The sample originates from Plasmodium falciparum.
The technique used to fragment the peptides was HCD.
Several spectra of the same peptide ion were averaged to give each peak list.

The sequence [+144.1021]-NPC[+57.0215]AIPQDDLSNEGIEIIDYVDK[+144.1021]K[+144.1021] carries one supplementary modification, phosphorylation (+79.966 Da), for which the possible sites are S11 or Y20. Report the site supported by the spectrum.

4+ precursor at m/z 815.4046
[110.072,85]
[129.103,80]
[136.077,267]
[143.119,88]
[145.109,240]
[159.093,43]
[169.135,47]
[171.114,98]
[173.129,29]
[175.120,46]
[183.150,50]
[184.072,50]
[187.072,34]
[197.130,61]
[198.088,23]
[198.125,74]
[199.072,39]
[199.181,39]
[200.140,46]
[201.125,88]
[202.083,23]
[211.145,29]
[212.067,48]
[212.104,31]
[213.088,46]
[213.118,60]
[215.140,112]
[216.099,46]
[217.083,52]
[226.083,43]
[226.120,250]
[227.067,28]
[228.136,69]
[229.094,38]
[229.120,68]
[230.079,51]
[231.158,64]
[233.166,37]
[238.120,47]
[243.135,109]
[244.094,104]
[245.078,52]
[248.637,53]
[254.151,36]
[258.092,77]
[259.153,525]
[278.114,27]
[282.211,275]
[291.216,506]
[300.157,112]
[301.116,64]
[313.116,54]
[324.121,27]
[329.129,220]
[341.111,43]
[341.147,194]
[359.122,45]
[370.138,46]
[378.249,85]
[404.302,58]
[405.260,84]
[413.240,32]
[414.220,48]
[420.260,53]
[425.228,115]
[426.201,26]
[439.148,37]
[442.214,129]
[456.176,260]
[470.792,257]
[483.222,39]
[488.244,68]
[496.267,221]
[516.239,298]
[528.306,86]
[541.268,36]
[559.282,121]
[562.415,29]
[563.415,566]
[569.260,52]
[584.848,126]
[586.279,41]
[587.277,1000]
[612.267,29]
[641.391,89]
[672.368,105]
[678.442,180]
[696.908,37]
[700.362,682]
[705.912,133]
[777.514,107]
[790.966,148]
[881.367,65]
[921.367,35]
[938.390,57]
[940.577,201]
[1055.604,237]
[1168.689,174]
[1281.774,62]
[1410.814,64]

Judged by y5++ at 470.792, y5 at 940.577 and y6 at 1055.604, the fit is to S11 and not to Y20. Site: S11. Peptide: [+144.1021]-NPC[+57.0215]AIPQDDLS[+79.9663]NEGIEIIDYVDK[+144.1021]K[+144.1021].

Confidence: 99%
Ion assignments: 136.077 is imm. Y | 143.119 is internal-GI-CO | 145.109 is tag ion | 171.114 is internal-GI | 183.150 is internal-IP-CO | 187.072 is internal-EG | 198.125 is internal-PQ-CO | 201.125 is internal-DL-CO | 211.145 is internal-IP | 215.140 is internal-IE-CO | 216.099 is internal-QD-CO | 226.120 is internal-PQ | 229.120 is internal-DL | 231.158 is a1 | 243.135 is internal-IE | 244.094 is internal-QD | 258.092 is internal-PC[+57.0215] | 259.153 is b1 | 282.211 is y2++ | 291.216 is y1 | 300.157 is internal-EGI | 301.116 is internal-NEG | 329.129 is internal-PC[+57.0215]A | 341.147 is internal-PQD | 359.122 is internal-QDD | 413.240 is internal-GIEI | 442.214 is internal-PC[+57.0215]AI | 456.176 is internal-PQDD | 470.792 is y5++ | 488.244 is a3 | 516.239 is b3 | 528.306 is y6++ | 559.282 is a4 | 563.415 is y2 | 569.260 is internal-PQDDL | 584.848 is y7++ | 587.277 is b4 | 641.391 is y8++ | 672.368 is a5 | 678.442 is y3 | 696.908 is y9-H2O++ | 700.362 is b5 | 705.912 is y9++ | 777.514 is y4 | 790.966 is y11++ | 940.577 is y5 | 1055.604 is y6 | 1168.689 is y7 | 1281.774 is y8 | 1410.814 is y9